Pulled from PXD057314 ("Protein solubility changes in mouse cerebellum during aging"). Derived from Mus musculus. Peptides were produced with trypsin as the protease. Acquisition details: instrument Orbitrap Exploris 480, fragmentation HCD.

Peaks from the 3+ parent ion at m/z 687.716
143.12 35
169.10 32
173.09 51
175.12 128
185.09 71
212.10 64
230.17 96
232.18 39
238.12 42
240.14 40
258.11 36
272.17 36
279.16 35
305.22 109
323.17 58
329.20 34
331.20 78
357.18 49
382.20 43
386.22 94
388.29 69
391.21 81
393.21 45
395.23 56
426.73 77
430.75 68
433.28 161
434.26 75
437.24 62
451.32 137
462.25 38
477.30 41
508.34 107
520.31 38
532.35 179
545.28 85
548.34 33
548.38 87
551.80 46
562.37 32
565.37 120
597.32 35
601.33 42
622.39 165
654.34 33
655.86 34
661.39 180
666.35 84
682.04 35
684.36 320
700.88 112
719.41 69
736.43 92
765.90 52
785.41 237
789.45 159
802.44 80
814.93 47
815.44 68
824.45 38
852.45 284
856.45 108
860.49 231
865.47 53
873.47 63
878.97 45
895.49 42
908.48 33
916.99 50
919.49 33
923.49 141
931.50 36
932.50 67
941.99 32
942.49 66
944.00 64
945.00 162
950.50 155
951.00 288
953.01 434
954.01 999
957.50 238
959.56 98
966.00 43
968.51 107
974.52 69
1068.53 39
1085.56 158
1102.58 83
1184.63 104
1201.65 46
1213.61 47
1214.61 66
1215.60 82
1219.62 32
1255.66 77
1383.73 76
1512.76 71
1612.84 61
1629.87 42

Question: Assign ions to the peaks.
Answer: 175.12: y_1, 212.10: int GGP, 272.17: y_2, 305.22: cleaved tag, 329.20: y_3, 357.18: int VEQ, 386.22: y_4, 393.21: y_7-NH3(2+), 433.28: b_1, 437.24: y_8(2+), 532.35: b_2, 551.80: y_10(2+), 601.33: y_11(2+), 661.39: b_3, 682.04: p-NH3(3+), 700.88: y_13(2+), 785.41: y_7-NH3, 789.45: b_4, 802.44: y_7, 814.93: y_15(2+), 815.44: y_15(2+) M+1, 856.45: y_8-NH3, 860.49: b_5, 873.47: y_8, 895.49: b_14(2+), 957.50: y_9-NH3, 959.56: b_6, 974.52: y_9, 1085.56: y_10-NH3, 1102.58: y_10, 1184.63: y_11-NH3, 1201.65: y_11, 1255.66: y_12-NH3, 1383.73: y_13-NH3, 1512.76: y_14-NH3

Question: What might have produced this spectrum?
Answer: [+304.2071]-QVEQAVQTAPYRGGPR 0.99

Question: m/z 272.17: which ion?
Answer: The annotation at m/z 272.17 is y_2, which stands for the last 2 residues (PR), charge 1+.

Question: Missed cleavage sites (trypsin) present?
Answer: The chain stayed uncut after R12, which makes 1.

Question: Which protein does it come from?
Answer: Protein bassoon (Bsn, O88737), residues 1781 to 1796.